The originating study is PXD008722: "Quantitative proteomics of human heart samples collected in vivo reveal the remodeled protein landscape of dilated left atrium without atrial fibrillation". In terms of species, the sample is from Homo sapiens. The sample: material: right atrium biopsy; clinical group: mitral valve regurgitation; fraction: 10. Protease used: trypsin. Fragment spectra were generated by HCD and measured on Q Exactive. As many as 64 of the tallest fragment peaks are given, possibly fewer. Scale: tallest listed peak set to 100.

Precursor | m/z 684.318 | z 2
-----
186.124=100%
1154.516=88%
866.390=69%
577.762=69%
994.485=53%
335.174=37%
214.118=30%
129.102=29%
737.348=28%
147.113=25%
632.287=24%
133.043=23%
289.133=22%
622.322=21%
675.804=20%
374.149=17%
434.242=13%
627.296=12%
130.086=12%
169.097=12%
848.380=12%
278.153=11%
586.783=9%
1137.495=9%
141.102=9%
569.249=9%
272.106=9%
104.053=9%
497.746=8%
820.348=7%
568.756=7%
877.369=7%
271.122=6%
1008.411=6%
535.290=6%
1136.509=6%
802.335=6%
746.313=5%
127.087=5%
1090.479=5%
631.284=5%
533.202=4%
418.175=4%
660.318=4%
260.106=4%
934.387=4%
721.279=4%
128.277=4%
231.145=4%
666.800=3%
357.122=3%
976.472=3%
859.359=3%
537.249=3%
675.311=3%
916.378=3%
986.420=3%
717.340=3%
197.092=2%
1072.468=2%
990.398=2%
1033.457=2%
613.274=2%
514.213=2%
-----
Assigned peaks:
* 147.11 = y1+
* 278.15 = y2+
* 335.17 = y3+
* 434.24 = y4+
* 535.29 = y5+
* 622.32 = y6+
* 737.35 = y7+
* 866.39 = y8+
* 994.49 = y9+
* 497.75 = y9++
* 1154.52 = y10+
* 577.76 = y10++
* 627.30 = y11++
* 214.12 = b2+
* 374.15 = b3+
* 631.28 = b5+
* 746.31 = b6+
* 934.39 = b8+
* 1033.46 = b9+
* 1090.48 = b10+
* 129.10 = y1-H2O+
* 130.09 = y1-NH3+
* 848.38 = y8-H2O+
* 976.47 = y9-H2O+
* 1136.51 = y10-H2O+
* 1137.50 = y10-NH3+
* 568.76 = y10-H2O++
* 569.25 = y10-NH3++
* 197.09 = b2-NH3+
* 357.12 = b3-NH3+
* 613.27 = b5-H2O+
* 916.38 = b8-H2O+
* 1072.47 = b10-H2O+
* 186.12 = a2+
* 675.31 = prec-H2O++
* 675.80 = prec-NH3++
* 260.11 = internal VC[+57.0215]
* 289.13 = internal C[+57.0215]K
* 418.18 = internal C[+57.0215]KE
* 533.20 = internal C[+57.0215]KEN[+0.9840]
* 104.05 = imm M
* 133.04 = imm C(cam)
Matches:
1) NVC[+57.0215]KEN[+0.9840]STVGMK (near certain, 99%)
Monoisotopic mass: 1366.6221 Da
Share of listed intensity explained: 86%
Cleavages seen: 11 of 11
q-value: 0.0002
Source protein: Inactive ADP-ribosyltransferase ARH2 (ADPRHL1, Q8NDY3)
Residues: 21-32
Precursor neutral mass: 1366.621 Da
Stretches of unproven order: none